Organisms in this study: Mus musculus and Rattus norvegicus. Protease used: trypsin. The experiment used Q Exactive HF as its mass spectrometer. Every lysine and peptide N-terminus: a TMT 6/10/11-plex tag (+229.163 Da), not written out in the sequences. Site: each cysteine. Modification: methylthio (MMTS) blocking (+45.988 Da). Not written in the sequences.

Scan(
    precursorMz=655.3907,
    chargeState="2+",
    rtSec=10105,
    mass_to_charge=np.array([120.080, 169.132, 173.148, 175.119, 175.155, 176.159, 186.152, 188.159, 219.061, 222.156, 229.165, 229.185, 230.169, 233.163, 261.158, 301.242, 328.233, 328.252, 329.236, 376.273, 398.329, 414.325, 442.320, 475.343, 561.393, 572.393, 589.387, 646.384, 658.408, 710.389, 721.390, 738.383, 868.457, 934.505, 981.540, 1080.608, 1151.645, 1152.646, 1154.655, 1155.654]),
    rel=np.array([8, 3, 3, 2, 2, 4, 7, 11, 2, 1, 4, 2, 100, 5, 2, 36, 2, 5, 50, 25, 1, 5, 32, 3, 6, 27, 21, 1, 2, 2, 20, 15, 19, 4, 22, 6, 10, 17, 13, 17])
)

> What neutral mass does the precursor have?
By the relation M = (m/z − 1.00728) × 2, M is 1308.767 Da.

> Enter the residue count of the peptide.
A total of 7 residues.

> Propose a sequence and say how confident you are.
{"VLFCPVK": "99%"}

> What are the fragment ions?
120.080: Imm-F, 230.169: intact tag, 233.163: int(LF-CO), 261.158: int(LF), 301.242: a1, 329.236: b1, 376.273: y1, 414.325: a2, 442.320: b2, 475.343: y2, 561.393: a3, 572.393: y3, 589.387: b3, 646.384: precursor-H2O++, 710.389: a4, 721.390: y4, 738.383: b4, 868.457: y5, 934.505: b6, 981.540: y6

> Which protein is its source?
SUMO-activating enzyme subunit 1 (Sae1, Q9R1T2, Mus musculus), residues 215 to 221; number of other genes with the same peptide: 2.

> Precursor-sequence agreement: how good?
The calculated value is m/z 655.3925, and the resulting error is -2.7 ppm.